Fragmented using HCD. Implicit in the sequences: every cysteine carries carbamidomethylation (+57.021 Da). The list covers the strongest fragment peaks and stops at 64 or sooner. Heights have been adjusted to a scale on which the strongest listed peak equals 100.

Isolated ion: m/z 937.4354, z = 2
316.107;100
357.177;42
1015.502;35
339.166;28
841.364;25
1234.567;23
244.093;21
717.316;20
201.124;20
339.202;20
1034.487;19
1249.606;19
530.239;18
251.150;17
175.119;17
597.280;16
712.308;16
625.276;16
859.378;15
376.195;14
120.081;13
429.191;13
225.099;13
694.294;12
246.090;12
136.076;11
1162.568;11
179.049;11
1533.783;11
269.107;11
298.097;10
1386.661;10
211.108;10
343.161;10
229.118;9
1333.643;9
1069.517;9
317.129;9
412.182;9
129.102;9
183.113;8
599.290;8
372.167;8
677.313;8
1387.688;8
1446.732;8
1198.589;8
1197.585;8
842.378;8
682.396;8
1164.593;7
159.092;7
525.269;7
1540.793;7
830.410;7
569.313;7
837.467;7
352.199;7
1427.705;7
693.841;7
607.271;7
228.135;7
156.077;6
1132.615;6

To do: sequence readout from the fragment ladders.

The neutral mass calculated from the precursor m/z 937.4354 and charge 2+ is 1872.856 Da.

The y series goes from the C-terminus, and its starting value is water plus a proton (19.018):
y1 179.049: +160.031 = C(+57.02)
y2 316.107: +137.058 = H
y3 429.191: +113.084 = L/I
y4 530.239: +101.048 = T
y5 677.313: +147.074 = F
y? 1015.502: +338.189 = an unassigned stretch
y? 1162.568: +147.066 = F
y? 1249.606: +87.038 = S
y? 1386.661: +137.055 = H
From the last y ion up to MH+: 487.20 = an unassigned stretch

b ions, from the N-terminus, starting at a proton (1.007):
b2 229.118: +228.111 = possibly D + L/I, or E + V, or M + P (order not shown)
b3 357.177: +128.059 = Q
b5 625.276: +268.099 = possibly H + M (order not shown)
b6 712.308: +87.032 = S
b7 859.378: +147.070 = F
b9 1069.517: +210.139 = possibly L/I + P (order not shown)

From b 357.177, y 1386.661 and the neutral mass: 131.03 = M
From b 1069.517, y 677.313 and the neutral mass: 128.04 = Q

From these steps alone: [228.111]QMHSF[210.139]QFTLHC. L is written for L/I.

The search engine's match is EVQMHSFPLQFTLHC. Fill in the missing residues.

The gap of 228.111 is EV, calculated 228.111.
The gap of 210.139 is PL, calculated 210.137.
Whole peptide: calculated 1872.865 Da, measured 1872.856.

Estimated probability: 90%
Peak assignments: 120.081 (imm. F) | 179.049 (y1) | 201.124 (a2) | 211.108 (b2-H2O) | 225.099 (int HS) | 228.135 (int VQ) | 229.118 (b2) | 251.150 (int LH) | 269.107 (int MH) | 298.097 (y2-H2O) | 316.107 (y2) | 339.166 (b3-H2O) | 339.202 (int PLQ) | 352.199 (int TLH) | 357.177 (b3) | 372.167 (int HSF) | 429.191 (y3) | 530.239 (y4) | 597.280 (a5) | 599.290 (b10^2) | 607.271 (b5-H2O) | 625.276 (b5) | 677.313 (y5) | 693.841 (y11^2) | 694.294 (b6-H2O) | 712.308 (b6) | 841.364 (b7-H2O) | 859.378 (b7) | 1015.502 (y8) | 1069.517 (b9) | 1162.568 (y9) | 1249.606 (y10) | 1386.661 (y11)